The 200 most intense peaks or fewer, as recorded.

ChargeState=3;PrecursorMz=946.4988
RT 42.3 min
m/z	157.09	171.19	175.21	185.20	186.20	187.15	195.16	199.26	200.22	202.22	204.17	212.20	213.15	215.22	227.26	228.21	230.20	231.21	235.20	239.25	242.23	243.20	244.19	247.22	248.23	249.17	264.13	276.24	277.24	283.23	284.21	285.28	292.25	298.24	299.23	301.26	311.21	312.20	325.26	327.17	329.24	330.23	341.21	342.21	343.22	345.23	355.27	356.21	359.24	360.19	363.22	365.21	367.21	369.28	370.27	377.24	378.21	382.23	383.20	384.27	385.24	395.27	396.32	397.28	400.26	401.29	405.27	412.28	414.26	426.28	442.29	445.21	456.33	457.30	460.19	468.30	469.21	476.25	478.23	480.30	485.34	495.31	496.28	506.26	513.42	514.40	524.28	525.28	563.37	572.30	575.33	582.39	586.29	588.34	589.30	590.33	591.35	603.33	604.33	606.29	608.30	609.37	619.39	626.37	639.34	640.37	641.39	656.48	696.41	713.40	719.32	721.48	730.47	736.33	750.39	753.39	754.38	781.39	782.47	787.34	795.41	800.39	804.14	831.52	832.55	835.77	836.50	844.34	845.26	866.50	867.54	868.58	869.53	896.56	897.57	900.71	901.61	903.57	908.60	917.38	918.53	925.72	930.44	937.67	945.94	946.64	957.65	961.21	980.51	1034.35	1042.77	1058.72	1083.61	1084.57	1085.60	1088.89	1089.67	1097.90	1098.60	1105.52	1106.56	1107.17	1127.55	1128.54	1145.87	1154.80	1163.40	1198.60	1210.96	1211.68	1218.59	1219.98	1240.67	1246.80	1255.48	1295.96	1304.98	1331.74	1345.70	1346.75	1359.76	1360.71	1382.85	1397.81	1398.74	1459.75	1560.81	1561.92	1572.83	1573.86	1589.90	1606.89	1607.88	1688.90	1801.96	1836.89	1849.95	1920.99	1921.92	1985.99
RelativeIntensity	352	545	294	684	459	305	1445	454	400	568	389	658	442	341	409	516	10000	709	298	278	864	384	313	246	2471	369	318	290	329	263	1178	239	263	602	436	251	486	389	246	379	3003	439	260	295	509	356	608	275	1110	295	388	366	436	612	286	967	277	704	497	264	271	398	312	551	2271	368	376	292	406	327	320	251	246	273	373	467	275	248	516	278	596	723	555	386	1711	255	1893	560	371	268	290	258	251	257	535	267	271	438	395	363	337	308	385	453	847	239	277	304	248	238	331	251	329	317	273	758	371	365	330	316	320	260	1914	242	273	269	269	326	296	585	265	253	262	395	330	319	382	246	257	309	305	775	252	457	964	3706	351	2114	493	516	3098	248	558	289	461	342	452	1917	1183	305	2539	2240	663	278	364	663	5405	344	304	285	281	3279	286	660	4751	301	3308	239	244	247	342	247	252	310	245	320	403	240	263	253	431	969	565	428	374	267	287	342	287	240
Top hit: TQVALIQYANEPRIIFNLNDFETK
Assignment confidence: near certain, 99%
Calculated mass: 2836.4759 Da; Precursor mass error: -0.5 ppm; Explained intensity: 48%; Backbone bonds with an ion: 18 of 23; Residues the ladder does not order: T1-Q2, N10-E11, P12-I14, T23-K24
Peaks accounted for:
  248.23 y2 +TK
  377.24 y3 +E
  524.28 y4 +F
  639.34 y5 +D
  753.39 y6 +N
  866.50 y7 +L
  980.51 y8 +N
  1127.55 y9 +F
  1240.67 y10 +I
  1606.89 y13 +PRI
  804.14 y13++
  1849.95 y15 +NE
  1920.99 y16 +A
  961.21 y16++
  1042.77 y17++ +Y
  1106.56 y18++ +Q
  1163.40 y19++ +I
  1219.98 y20++ +L
  1255.48 y21++ +A
  1304.98 y22++ +V
  230.20 b2 +TQ
  329.24 b3 +V
  400.26 b4 +A
  513.42 b5 +L
  626.37 b6 +I
  359.24 y3-H2O
  506.26 y4-H2O
  382.23 b4-H2O
  301.26 a3
  1097.90 y18-H2O++ or y18-NH3++
  378.21 y3 iso1
  401.29 b4 iso1
  514.40 b5 iso1
  525.28 y4 iso1
  640.37 y5 iso1
  754.38 y6 iso1
  867.54 y7 iso1
  1128.54 y9 iso1
  1607.88 y13 iso1
  1921.92 y16 iso1

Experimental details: The sample comes from Mus musculus. ZDHHC20, a palmitoyl transferase found in an shRNA screen to promote the metastatic outgrowth of pancreatic cancer cells, was knocked out by CRISPR/Cas9 in mouse pancreatic cancer cells. The cell surface proteome of the knockout cells was compared with that of the parental cells. The peptides come from proteins digested with trypsin. The spectra come from Orbitrap Fusion Lumos, and fragmentation was by HCD. Fragment tolerance: 0.5 m/z.